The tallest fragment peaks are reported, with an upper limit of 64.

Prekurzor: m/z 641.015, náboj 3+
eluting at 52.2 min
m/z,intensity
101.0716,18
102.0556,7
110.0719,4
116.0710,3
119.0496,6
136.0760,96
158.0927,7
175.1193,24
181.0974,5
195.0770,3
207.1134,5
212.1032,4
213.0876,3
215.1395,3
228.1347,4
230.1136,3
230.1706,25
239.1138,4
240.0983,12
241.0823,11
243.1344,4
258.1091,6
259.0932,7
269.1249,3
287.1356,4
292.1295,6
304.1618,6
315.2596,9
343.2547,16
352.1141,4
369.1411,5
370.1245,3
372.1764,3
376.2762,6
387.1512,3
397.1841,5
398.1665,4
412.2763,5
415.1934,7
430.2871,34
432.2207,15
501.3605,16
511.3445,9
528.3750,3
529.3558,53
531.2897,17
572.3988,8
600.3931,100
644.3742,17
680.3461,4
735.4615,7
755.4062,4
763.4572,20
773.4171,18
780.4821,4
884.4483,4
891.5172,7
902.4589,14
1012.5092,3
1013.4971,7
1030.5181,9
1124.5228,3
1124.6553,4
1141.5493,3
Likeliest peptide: (+229.16)-ISVAYQQEELVQER
Assignment confidence: almost certain
PTMs: a TMT 6/10/11-plex tag on the N-terminus
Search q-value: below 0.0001
Taxon: Mus musculus
Measured neutral mass: 1920.023 Da
Order not fixed by the main ion series: none
What each peak is: 175.1193 [y1], 304.1618 [y2], 432.2207 [y3], 531.2897 [y4], 644.3742 [y5], 773.4171 [y6], 902.4589 [y7], 1030.5181 [y8], 343.2547 [b1], 430.2871 [b2], 529.3558 [b3], 600.3931 [b4], 763.4572 [b5], 891.5172 [b6], 158.0927 [y1-NH3], 287.1356 [y2-NH3], 415.1934 [y3-NH3], 755.4062 [y6-H2O], 884.4483 [y7-H2O], 1012.5092 [y8-H2O], 1013.4971 [y8-NH3], 1141.5493 [y9-NH3], 412.2763 [b2-H2O], 511.3445 [b3-H2O], 315.2596 [a1], 501.3605 [a3], 572.3988 [a4], 735.4615 [a5], 215.1395 [int. EL-CO], 228.1347 [int. VQ], 230.1136 [int. QE-CO], 240.0983 [int. QE-H2O], 241.0823 [int. EE-H2O], 243.1344 [int. EL], 258.1091 [int. QE], 259.0932 [int. EE], 292.1295 [int. YQ], 369.1411 [int. QEE-H2O], 372.1764 [int. EEL], 387.1512 [int. QEE], 101.0716 [imm(Q)], 102.0556 [imm(E)], 136.0760 [imm(Y)], 230.1706 [intact tag]

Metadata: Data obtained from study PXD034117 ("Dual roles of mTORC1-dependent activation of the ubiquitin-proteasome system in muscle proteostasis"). Sample species: Mus musculus. Conditions of this sample: material: skeletal muscle. Enzyme: trypsin. Mass spectrometer used: Q Exactive HF.